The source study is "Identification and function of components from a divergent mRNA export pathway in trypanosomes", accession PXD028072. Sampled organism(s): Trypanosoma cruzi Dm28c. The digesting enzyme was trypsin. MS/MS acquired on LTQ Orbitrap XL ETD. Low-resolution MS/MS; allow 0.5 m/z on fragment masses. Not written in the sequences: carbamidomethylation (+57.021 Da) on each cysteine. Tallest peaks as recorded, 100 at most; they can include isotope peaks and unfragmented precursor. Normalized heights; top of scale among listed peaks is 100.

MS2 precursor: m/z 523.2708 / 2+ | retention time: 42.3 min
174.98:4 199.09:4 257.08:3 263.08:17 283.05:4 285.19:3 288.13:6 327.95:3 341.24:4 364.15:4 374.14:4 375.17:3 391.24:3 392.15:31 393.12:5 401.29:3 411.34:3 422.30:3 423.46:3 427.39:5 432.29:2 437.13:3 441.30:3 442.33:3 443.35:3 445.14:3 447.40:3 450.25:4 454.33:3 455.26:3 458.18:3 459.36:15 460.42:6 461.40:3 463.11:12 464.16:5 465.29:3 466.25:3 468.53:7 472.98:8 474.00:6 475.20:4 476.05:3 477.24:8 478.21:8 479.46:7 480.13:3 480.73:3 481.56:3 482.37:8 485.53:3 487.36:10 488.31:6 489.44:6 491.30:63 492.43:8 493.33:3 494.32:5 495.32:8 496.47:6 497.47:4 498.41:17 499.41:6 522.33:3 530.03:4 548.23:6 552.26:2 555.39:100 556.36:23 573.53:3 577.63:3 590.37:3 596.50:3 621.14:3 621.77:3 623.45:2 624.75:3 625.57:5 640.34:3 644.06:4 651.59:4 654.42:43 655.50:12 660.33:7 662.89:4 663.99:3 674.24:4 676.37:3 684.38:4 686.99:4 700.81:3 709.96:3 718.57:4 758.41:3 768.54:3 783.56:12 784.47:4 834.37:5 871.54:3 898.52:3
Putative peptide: M[Oxidation]DEVGPILR
Confidence in the match: highly likely, 85%
Runners-up: M[Oxidation]DEVGPLLR, less likely, 15%
Leucine and isoleucine cannot be told apart here.
Mass error: -0.3 ppm; Intensity explained: 51%; Cleavages seen: 8 of 8; Residues the ladder does not order: none
Interpreted peaks (first sequence): 263.08 is b2, 364.15 is a3, 374.14 is b3-H2O, 392.15 is b3, 393.12 is b3 13C, 401.29 is y3, 491.30 is b4, 492.43 is b4 13C, 498.41 is y4, 499.41 is y4 13C, 548.23 is b5, 555.39 is y5, 556.36 is y5 13C, 654.42 is y6, 655.50 is y6 13C, 758.41 is b7, 783.56 is y7, 784.47 is y7 13C, 871.54 is b8, 898.52 is y8